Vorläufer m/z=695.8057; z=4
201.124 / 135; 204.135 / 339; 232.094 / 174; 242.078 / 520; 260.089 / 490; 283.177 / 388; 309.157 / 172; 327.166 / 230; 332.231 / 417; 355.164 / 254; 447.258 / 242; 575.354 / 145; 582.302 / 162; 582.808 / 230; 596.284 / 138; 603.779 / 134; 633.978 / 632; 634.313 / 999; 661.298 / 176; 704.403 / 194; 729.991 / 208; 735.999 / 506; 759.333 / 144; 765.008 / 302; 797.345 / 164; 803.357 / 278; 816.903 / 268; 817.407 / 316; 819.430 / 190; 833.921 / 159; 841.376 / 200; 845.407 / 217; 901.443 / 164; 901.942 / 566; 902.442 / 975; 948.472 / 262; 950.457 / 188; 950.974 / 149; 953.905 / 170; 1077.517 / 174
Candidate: N[Deamidated]GSLDSPGKQDTEEDEEEDEKDKGK (99%)
Modifications: deamidation on N1
Chemical formula: C110H174N30O54
Monoisotopic mass: 2779.1792 Da
Matched intensity: 47%
Bonds covered: 14 of 24
From protein: Nuclear migration protein nudC (NUDC, Q9Y266)
Location: 134-158
Species: Homo sapiens
Neutral mass: 2779.194 Da
Residues the ladder does not order: N1-S3, P7-E14, G24-K25
Assigned peaks: 201.12 (int. SL); 204.14 (y2); 232.09 (a3); 242.08 (b3-H2O); 260.09 (b3); 283.18 (int. PGK); 332.23 (y3); 355.16 (b4-H2O); 447.26 (y4); 575.35 (y5); 603.78 (y10^2+); 661.30 (y11^2+); 704.40 (y6); 736.00 (y19^3+); 765.01 (y20^3+); 803.36 (y21^3+); 819.43 (y7); 948.47 (y8); 953.91 (y16-NH3^2+); 1077.52 (y9)

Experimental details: Sampled organism(s): Homo sapiens. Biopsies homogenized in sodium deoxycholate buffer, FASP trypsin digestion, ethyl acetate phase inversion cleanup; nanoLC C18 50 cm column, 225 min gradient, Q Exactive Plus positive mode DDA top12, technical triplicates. Sample conditions: material: colon mucosa biopsy (sigmoid); clinical group: healthy control; method: nanoLC C18, Q Exactive Plus, positive DDA, label-free. Digestion: trypsin. Fragmentation mode: HCD.